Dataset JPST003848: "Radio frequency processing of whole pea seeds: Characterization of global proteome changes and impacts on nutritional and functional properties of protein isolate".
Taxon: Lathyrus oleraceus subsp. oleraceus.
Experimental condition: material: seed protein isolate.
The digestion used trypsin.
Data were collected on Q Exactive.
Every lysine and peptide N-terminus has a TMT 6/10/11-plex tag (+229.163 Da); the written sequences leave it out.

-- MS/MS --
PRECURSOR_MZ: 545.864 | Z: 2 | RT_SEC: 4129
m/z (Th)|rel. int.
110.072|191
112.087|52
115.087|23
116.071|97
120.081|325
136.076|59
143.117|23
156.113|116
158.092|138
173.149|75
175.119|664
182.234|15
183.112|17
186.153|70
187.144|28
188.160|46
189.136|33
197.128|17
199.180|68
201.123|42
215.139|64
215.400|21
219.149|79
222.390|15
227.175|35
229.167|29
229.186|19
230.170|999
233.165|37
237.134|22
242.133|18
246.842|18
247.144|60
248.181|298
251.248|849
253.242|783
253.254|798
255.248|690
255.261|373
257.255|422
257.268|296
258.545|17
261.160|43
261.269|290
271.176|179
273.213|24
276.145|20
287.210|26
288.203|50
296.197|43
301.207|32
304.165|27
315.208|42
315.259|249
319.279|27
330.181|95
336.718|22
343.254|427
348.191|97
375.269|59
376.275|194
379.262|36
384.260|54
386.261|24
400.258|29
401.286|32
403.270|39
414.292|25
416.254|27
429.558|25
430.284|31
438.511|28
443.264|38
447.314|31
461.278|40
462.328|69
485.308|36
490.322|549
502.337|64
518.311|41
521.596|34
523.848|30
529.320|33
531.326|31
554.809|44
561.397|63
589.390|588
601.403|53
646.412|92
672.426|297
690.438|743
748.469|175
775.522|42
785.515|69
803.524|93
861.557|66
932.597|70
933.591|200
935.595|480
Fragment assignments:
- y1, 175.12
- y2, 288.20
- y3, 401.29
- y4, 502.34
- y5, 601.40
- y5^2+, 301.21
- y6, 748.47
- b1, 343.25
- b2, 490.32
- b3, 589.39
- b4, 690.44
- b5, 803.52
- y1-NH3, 158.09
- y2-NH3, 271.18
- y3-NH3, 384.26
- y4-NH3, 485.31
- b4-H2O, 672.43
- b5-H2O, 785.52
- a1, 315.26
- a2, 462.33
- a3, 561.40
- a5, 775.52
- internal FVT-H2O, 330.18
- internal FVT, 348.19
- internal FVTL, 461.28
- Imm-R-NH3, 112.09
- Imm-F, 120.08
- tag ion, 230.17
Assignment: LFVTLIR (prob. 99%)
Formula: C50[13C]4H92N11[15N]O11
Monoisotopic mass: 1089.7113 Da
Explained intensity: 44%
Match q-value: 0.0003
Organism: Pisum sativum